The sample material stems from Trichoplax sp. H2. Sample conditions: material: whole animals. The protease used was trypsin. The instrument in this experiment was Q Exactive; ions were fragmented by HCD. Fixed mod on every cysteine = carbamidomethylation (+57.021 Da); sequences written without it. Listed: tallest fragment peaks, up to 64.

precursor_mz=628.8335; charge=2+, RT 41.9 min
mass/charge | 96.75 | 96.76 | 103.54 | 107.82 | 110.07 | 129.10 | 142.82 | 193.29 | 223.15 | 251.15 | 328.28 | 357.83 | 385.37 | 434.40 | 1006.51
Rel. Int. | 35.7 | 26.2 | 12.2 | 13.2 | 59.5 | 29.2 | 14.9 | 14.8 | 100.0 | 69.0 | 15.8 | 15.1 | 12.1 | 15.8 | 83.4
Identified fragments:
- 1006.51: y9
- 251.15: b2
- 223.15: a2
- 110.07: imm. H
Candidate sequences:
- HISESTDIAKR: 0.60
Neutral mass: 1255.652 Da